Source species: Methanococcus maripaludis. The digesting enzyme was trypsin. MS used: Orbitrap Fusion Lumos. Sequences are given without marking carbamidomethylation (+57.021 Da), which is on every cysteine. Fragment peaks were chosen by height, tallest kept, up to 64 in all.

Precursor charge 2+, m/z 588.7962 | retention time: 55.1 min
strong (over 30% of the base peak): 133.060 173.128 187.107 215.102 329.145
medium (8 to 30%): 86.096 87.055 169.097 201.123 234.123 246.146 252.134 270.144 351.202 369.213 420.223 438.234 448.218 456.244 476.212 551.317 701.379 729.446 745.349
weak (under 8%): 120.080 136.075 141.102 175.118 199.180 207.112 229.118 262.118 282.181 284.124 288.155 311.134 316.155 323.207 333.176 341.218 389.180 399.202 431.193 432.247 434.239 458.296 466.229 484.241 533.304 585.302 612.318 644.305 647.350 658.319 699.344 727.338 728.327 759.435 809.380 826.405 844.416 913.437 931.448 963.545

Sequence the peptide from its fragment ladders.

Precursor neutral mass is 1175.578 Da (m/z 588.7962, charge state 2+).

y ladder, read from the C-terminal end, beginning with water plus a proton (19.018):
y1 133.060: +114.042 = N
y2 246.146: +113.086 = L/I
y3 333.176: +87.030 = S
y4 432.247: +99.071 = V
y ion 701.379: +269.132 = a gap of unknown composition
MH+ exceeds the last y ion by 475.21, corresponding to a gap of unknown composition

For the b series, read from the N-terminus and start from a proton (1.007):
b2 215.102: +214.095 = a mass that would fit D + V
b3 329.145: +114.043 = N
b4 476.212: +147.067 = F
b6 644.305: +168.093 = a mass that would fit A + P
b7 745.349: +101.044 = T
b8 844.416: +99.067 = V
b9 931.448: +87.032 = S
Remainder from the last b ion to MH+ minus water: 227.13 = a mass that would fit A + R, or L/I + N, or Q + V

Together the steps give [gap 214.095]NF[gap 168.093]TVSLN, with each open stretch written as its mass. L is written for L/I.

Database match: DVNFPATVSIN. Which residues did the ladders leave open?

DV accounts for the 214.095 gap (calc. 214.095).
PA accounts for the 168.093 gap (calc. 168.090).
Calculated mass 1175.582 Da; observed 1175.578 Da.

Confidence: 99%
Ion assignments:
imm(L/I): 86.096
imm(N): 87.055
imm(F): 120.080
y1: 133.060
int(PA-CO): 141.102
int(PA): 169.097
int(TV-CO): 173.128
a2: 187.107
int(TV): 201.123
b2: 215.102
y2-NH3: 229.118
int(NF-CO): 234.123
y2: 246.146
int(PAT-H2O): 252.134
int(NF): 262.118
int(PAT): 270.144
int(TVS): 288.155
b3-H2O: 311.134
b3: 329.145
y3: 333.176
int(PATV): 369.213
y4: 432.247
a4: 448.218
int(PATVS): 456.244
b4: 476.212
b6: 644.305
y7: 701.379
b7-H2O: 727.338
b7-NH3: 728.327
b7: 745.349
b8-H2O: 826.405
b8: 844.416
b9-H2O: 913.437
b9: 931.448